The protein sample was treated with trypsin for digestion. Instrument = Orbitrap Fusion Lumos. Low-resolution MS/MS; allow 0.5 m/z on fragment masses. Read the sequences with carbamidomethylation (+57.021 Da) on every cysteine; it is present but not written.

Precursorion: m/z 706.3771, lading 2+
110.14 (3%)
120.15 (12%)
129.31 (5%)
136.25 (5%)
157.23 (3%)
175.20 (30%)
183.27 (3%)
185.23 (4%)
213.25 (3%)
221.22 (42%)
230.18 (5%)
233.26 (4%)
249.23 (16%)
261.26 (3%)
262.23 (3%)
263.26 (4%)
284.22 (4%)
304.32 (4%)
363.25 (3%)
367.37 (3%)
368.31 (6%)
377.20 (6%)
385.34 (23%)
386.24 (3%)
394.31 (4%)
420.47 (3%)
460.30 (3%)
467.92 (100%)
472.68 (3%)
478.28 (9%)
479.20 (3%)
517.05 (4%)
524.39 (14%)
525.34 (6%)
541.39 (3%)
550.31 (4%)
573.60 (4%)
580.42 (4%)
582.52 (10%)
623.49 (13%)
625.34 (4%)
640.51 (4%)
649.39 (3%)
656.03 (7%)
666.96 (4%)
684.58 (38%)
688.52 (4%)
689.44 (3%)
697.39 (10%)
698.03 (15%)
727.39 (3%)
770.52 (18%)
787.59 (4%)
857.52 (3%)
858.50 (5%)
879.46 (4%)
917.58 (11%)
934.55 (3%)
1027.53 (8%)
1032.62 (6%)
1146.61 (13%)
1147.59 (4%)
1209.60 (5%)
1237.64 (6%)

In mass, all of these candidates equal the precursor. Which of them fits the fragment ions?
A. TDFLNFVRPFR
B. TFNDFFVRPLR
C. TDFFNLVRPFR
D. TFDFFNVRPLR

Answer: B (TFNDFFVRPLR). b and y ions matched in the spectrum: 5 for A, 17 for B, 7 for C and 10 for D.

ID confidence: 0.99
What each peak is:
467.92 → y7 2+
221.22 → a2
175.20 → y1
385.34 → y3
770.52 → y6-NH3
249.23 → b2
524.39 → y4-NH3
623.49 → y5-NH3
1146.61 → y9-NH3
120.15 → immonium F
917.58 → y7-NH3
582.52 → y9 2+
697.39 → precursor-H2O 2+
478.28 → b4
1027.53 → b8
656.03 → y10 2+
1032.62 → y8-NH3
1237.64 → b10
368.31 → y3-NH3
394.31 → y6 2+
1147.59 → y9-NH3 13C
787.59 → y6
640.51 → y5
625.34 → b5
479.20 → b4 13C
157.23 → y1-H2O
386.24 → y3 13C
363.25 → b3
541.39 → y4
934.55 → y7
460.30 → b4-H2O
367.37 → y3-H2O